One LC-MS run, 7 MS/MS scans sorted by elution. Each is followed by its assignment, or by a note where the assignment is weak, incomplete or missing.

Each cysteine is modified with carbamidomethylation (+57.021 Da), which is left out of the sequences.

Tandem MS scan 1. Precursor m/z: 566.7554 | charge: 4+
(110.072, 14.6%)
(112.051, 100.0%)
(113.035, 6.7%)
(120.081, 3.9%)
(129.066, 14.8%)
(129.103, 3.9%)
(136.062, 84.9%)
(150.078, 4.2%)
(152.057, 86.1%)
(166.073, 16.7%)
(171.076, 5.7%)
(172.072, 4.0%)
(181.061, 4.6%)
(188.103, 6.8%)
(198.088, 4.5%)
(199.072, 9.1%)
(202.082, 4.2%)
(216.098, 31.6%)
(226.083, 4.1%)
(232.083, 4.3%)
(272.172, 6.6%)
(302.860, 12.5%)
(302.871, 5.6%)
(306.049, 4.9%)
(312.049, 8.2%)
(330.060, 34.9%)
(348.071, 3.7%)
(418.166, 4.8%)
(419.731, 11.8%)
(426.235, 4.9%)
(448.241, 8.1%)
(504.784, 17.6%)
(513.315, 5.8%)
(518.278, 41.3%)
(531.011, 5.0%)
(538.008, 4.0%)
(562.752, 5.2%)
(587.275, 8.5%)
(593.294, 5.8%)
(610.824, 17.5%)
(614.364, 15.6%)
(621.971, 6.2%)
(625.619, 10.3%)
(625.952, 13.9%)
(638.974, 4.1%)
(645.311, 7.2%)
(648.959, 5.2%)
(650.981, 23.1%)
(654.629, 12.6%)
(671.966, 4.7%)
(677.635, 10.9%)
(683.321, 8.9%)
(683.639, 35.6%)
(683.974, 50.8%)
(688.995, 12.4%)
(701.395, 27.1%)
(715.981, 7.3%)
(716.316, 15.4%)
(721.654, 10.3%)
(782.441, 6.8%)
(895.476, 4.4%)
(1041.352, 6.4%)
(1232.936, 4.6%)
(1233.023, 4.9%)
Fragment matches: 272.172 -> y2 +PR, 513.315 -> y4 +QI, 614.364 -> y5 +T, 701.395 -> y6 +S, 419.731 -> y7++ +H, 895.476 -> y8 +G, 448.241 -> y8++, 504.784 -> y9++ +L, 610.824 -> y11++ +PD, 587.275 -> y15+++, 625.619 -> y16+++ +D, 654.629 -> y17+++ +S, 683.639 -> y18+++ +S, 721.654 -> y19+++ +N, 216.098 -> b2 +TN, 198.088 -> b2-H2O, 199.072 -> b2-NH3, 188.103 -> a2, 110.072 -> imm H, 625.952 -> y16+++ isotope, 683.974 -> y18+++ isotope
Match: TNSSDSERS[Phospho]PDLGHSTQIPR
Certainty: 0.40
Competing matches: TNSS[Phospho]DSERSPDLGHSTQIPR, 0.20; TNS[Phospho]SDSERSPDLGHSTQIPR, 0.20; TNSSDS[Phospho]ERSPDLGHSTQIPR, 0.15
The fragments leave the site open.

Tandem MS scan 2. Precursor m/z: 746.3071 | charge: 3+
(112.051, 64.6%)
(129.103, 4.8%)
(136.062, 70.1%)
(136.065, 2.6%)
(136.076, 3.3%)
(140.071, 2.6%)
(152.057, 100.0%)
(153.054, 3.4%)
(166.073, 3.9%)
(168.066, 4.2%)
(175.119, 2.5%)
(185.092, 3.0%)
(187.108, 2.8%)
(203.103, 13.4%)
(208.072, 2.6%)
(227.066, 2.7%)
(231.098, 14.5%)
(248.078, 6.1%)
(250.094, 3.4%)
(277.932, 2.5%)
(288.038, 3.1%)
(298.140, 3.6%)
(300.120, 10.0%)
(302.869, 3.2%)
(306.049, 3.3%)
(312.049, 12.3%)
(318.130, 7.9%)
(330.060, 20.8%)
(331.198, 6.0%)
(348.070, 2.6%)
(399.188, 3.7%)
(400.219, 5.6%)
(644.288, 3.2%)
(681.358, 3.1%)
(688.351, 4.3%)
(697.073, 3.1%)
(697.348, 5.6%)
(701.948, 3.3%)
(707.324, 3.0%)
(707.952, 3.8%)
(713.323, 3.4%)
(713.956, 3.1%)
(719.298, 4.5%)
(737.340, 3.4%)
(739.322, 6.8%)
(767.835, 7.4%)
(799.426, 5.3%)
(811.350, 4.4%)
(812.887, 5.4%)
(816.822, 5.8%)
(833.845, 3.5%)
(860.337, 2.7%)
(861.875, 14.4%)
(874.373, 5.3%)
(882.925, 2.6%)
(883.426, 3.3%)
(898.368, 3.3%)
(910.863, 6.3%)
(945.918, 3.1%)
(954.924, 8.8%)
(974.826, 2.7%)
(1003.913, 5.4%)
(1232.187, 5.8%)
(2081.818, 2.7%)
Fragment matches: 331.198 -> y3 +PSK, 713.323 -> y6 +SKS[Phospho], 816.822 -> y15++, 860.337 -> y16++ +S, 910.863 -> y17++ +T, 1003.913 -> y19++ +SV, 231.098 -> b2 +TE, 318.130 -> b3 +S, 129.103 -> y1-H2O, 400.219 -> y4-H3PO4, 799.426 -> y8-H3PO4, 739.322 -> y14-H3PO4++, 767.835 -> y15-H3PO4++, 811.350 -> y16-H3PO4++, 861.875 -> y17-H3PO4++, 954.924 -> y19-H3PO4++, 300.120 -> b3-H2O, 399.188 -> b4-H2O, 644.288 -> b7-H2O, 203.103 -> a2
Match: TESVTSGPMS[Phospho]PEGSPSKS[Phospho]PSK
Certainty: 0.90
Competing matches: TESVTSGPMSPEGS[Phospho]PSKS[Phospho]PSK, 0.05
The fragments leave the site open.

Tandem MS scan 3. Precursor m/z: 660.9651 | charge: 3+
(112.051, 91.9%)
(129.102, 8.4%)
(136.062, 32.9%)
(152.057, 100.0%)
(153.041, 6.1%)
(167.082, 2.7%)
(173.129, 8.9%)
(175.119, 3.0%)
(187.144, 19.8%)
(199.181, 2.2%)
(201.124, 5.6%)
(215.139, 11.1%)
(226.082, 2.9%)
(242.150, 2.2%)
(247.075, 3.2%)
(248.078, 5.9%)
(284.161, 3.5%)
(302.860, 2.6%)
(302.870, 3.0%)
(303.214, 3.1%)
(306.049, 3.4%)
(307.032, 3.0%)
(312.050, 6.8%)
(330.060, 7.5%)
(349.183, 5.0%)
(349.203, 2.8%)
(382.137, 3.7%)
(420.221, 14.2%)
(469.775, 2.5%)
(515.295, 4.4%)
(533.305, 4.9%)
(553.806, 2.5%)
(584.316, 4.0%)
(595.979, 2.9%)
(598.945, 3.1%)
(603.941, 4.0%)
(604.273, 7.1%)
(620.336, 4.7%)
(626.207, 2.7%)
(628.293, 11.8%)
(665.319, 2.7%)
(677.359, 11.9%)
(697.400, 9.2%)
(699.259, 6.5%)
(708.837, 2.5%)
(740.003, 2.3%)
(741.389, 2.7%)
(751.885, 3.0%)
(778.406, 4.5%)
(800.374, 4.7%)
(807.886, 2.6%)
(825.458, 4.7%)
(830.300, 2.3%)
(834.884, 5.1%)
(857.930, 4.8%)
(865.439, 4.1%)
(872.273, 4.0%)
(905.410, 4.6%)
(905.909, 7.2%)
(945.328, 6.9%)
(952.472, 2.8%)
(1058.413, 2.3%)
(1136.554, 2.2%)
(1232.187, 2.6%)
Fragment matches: 175.119 -> y1 +R, 349.183 -> y3 +SS, 420.221 -> y4 +A, 533.305 -> y5 +I, 620.336 -> y6 +S, 677.359 -> y7 +G, 778.406 -> y8 +T, 865.439 -> y9 +S, 952.472 -> y10 +S, 1136.554 -> y12 +PS, 800.374 -> y16++, 215.139 -> b2 +TL, 382.137 -> b3 +S[Phospho], 515.295 -> y5-H2O, 834.884 -> y17-H3PO4++, 284.161 -> b3-H3PO4, 187.144 -> a2
Match: TLS[Phospho]PAKS[Phospho]PSSSTGSIASSR
Certainty: 0.85
Competing matches: none in contention

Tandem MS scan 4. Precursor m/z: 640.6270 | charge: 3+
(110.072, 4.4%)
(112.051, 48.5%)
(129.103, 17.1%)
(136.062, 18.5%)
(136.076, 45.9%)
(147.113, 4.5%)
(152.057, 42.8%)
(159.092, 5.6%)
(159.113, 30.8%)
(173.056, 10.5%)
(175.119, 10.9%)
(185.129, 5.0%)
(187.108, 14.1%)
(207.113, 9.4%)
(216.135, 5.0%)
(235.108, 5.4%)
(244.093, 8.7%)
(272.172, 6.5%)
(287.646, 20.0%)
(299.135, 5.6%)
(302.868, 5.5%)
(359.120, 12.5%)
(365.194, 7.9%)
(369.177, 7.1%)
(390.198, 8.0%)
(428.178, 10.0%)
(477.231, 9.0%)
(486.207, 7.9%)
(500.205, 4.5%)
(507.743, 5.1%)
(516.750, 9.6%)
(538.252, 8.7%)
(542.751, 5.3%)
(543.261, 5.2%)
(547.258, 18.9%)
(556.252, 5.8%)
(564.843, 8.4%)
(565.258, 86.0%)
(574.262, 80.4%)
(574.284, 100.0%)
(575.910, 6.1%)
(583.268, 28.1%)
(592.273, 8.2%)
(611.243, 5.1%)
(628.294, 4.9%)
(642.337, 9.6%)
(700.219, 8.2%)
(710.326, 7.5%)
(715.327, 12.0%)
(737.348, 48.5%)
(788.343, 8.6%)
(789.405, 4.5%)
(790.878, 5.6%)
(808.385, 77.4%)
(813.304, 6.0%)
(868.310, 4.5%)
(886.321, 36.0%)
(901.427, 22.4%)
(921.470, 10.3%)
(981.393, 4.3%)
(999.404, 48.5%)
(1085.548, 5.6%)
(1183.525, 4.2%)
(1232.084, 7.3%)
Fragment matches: 147.113 -> y1 +K, 390.198 -> y3 +NE, 477.231 -> y4 +S, 574.284 -> y5 +P, 287.646 -> y5++, 737.348 -> y6 +Y, 369.177 -> y6++, 808.385 -> y7 +A, 921.470 -> y8 +I, 187.108 -> b2 +SV, 886.321 -> b8, 999.404 -> b9 +L, 500.205 -> b9++, 1183.525 -> b11 +IA, 592.273 -> b11++, 129.103 -> y1-H2O, 788.343 -> b8-H3PO4, 868.310 -> b8-H2O, 901.427 -> b9-H3PO4, 981.393 -> b9-H2O, 1085.548 -> b11-H3PO4, 159.113 -> a2, 185.129 -> int. IA, 207.113 -> int. AY-CO, 216.135 -> int. KS, 235.108 -> int. AY, 244.093 -> int. NE, 299.135 -> int. PSN, 428.178 -> int. PSNE, 136.076 -> imm Y
Match: SVS[Phospho]KSDSDLIAYPSNEK
Certainty: 0.45
Competing matches: SVSKS[Phospho]DSDLIAYPSNEK, 0.45; SVSKSDS[Phospho]DLIAYPSNEK, 0.10
The fragments leave the site open.

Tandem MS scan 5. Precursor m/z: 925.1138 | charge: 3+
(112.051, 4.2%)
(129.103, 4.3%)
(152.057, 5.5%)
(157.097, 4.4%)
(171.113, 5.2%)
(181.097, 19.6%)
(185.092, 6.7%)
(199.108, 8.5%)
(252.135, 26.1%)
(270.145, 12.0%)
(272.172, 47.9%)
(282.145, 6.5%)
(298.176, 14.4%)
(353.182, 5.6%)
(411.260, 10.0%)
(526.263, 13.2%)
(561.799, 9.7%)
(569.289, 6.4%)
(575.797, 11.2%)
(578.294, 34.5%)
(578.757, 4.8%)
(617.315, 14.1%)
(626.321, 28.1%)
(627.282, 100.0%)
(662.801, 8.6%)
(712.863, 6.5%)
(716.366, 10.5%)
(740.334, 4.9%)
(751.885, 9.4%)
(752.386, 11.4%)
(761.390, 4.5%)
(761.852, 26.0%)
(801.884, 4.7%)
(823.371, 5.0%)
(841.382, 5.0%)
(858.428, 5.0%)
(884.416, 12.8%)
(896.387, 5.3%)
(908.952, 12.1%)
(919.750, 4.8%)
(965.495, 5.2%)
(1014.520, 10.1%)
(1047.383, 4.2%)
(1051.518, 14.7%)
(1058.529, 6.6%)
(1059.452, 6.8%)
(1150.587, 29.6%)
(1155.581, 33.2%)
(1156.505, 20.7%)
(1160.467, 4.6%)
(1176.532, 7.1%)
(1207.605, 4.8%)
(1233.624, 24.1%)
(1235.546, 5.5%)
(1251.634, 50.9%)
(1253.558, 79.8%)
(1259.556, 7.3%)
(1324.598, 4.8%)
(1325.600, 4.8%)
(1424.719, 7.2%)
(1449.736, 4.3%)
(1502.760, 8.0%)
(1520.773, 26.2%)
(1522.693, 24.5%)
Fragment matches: 272.172 -> y2 +PR, 896.387 -> y7, 1059.452 -> y8 +Y, 1156.505 -> y9 +P, 578.757 -> y9++, 1253.558 -> y10 +P, 627.282 -> y10++, 1324.598 -> y11 +A, 662.801 -> y11++, 1522.693 -> y13 +PT, 761.852 -> y13++, 185.092 -> b2 +SP, 298.176 -> b3 +L, 411.260 -> b4 +L, 1051.518 -> b11, 526.263 -> b11++, 1150.587 -> b12 +V, 575.797 -> b12++, 1251.634 -> b13 +T, 626.321 -> b13++, 1449.736 -> b15 +PT, 1520.773 -> b16 +A, 1058.529 -> y9-H3PO4, 1155.581 -> y10-H3PO4, 1235.546 -> y10-H2O, 578.294 -> y10-H3PO4++, 1424.719 -> y13-H3PO4, 712.863 -> y13-H3PO4++, 1233.624 -> b13-H2O, 617.315 -> b13-H2O++, 716.366 -> b15-H2O++, 1502.760 -> b16-H2O, 751.885 -> b16-H2O++, 157.097 -> a2, 171.113 -> int. TP-CO, 181.097 -> int. TP-H2O, 199.108 -> int. TP, 252.135 -> int. PTA-H2O, 270.145 -> int. PTA, 752.386 -> b16-H2O++ isotope, 1325.600 -> y11 isotope
Match: SPLLSASHSGNVTPTAPPYLQESS[Phospho]PR
Certainty: 0.80
Competing matches: SPLLSASHSGNVTPTAPPYLQES[Phospho]SPR, 0.10
The fragments leave the site open.

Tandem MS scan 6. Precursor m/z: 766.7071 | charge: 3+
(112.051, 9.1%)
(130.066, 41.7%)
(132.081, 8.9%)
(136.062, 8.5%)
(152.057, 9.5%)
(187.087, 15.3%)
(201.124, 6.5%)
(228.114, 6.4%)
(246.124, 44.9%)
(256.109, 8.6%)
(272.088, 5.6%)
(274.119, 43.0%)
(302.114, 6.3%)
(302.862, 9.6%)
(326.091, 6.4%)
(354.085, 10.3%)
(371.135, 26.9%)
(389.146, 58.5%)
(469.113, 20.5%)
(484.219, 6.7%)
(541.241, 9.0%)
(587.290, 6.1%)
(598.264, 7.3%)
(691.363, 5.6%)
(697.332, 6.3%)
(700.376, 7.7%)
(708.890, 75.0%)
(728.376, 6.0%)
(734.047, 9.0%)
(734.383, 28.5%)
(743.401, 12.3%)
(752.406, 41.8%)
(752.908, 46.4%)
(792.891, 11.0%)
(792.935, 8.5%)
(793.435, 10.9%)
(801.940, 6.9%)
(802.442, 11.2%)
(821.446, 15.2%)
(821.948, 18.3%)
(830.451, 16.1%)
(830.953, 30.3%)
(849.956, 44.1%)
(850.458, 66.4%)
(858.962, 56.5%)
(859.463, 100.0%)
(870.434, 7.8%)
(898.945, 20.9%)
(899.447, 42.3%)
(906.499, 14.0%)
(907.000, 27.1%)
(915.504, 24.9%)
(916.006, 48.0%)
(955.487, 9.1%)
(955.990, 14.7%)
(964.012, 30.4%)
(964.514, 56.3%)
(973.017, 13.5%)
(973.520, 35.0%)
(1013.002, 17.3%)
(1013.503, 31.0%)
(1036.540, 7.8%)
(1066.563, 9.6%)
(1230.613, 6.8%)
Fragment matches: 587.290 -> y6, 700.376 -> y7 +L, 1066.563 -> y11, 708.890 -> y14++ +PPR, 870.434 -> y17++ +GVS[Phospho], 898.945 -> y18++ +G, 955.487 -> y19++ +L, 1013.002 -> y20++ +D, 274.119 -> b2 +SW, 389.146 -> b3 +D, 850.458 -> y9-H2O, 743.401 -> y15-H3PO4++, 792.935 -> y16-H3PO4++, 821.446 -> y17-H3PO4++, 849.956 -> y18-H3PO4++, 906.499 -> y19-H3PO4++, 964.012 -> y20-H3PO4++, 256.109 -> b2-H2O, 371.135 -> b3-H2O, 484.219 -> b4-H2O, 541.241 -> b5-H2O, 598.264 -> b6-H2O, 697.332 -> b7-H2O, 1013.503 -> b21-H3PO4++, 246.124 -> a2, 734.047 -> p-H3PO4+++, 302.114 -> int. WD, 793.435 -> y16-H3PO4++ isotope, 821.948 -> y17-H3PO4++ isotope, 899.447 -> y18++ isotope, 907.000 -> y19-H3PO4++ isotope, 955.990 -> y19++ isotope, 964.514 -> y20-H3PO4++ isotope
Match: SWDLGGVS[Phospho]PPRPTPALGPGSNR
Certainty: 0.99
Competing matches: none in contention

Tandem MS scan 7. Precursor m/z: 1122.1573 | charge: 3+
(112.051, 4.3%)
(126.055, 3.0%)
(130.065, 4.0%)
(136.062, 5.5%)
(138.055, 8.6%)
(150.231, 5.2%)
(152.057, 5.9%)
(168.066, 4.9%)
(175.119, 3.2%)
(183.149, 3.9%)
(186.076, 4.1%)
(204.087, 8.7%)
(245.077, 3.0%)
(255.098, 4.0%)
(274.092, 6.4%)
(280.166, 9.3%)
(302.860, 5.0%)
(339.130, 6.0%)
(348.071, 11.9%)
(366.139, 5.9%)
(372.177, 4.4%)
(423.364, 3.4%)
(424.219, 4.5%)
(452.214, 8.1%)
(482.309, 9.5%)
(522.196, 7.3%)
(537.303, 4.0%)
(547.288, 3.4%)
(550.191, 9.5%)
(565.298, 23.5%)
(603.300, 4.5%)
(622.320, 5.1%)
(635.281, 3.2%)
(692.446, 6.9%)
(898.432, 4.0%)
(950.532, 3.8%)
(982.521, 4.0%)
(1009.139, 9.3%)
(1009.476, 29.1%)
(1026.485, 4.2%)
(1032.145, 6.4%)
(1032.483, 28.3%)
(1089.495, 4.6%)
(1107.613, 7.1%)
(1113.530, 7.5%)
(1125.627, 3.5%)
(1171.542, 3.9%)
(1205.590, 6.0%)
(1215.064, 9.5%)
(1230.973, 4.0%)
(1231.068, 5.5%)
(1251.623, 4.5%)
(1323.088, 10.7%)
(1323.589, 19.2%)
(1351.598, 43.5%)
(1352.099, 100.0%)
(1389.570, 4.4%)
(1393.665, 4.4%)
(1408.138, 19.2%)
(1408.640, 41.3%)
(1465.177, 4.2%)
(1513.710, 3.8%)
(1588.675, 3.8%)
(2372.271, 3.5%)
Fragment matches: 175.119 -> y1 +R, 482.309 -> y4 +PPL, 692.446 -> y6 +PL, 950.532 -> y8 +EE, 1251.623 -> y11 +GED, 1113.530 -> y20++, 1323.088 -> y24++, 1351.598 -> y25++ +G, 1408.138 -> y26++ +L, 1009.139 -> y28+++ +PL, 550.191 -> b5, 339.130 -> b4-H3PO4, 452.214 -> b5-H3PO4, 565.298 -> b6-H3PO4, 622.320 -> b7-H3PO4, 522.196 -> a5, 1089.495 -> p-H3PO4+++, 1009.476 -> y28+++ isotope, 1323.589 -> y24++ isotope, 1352.099 -> y25++ isotope, 1408.640 -> y26++ isotope
Match: DGS[Phospho]PLLGGCSDSSGSLREEEGEDEEPLPPLR
Certainty: 0.90
Competing matches: none in contention

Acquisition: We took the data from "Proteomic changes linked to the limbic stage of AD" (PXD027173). Species: Homo sapiens. The sample: material: brain tissue, entorhinal cortex; clinical group: Alzheimer's disease (Braak stage III-IV); extract: Fe(III)-IMAC phosphopeptide enrichment. Cleaved with trypsin. MS/MS on Q Exactive HF, fragmentation by HCD.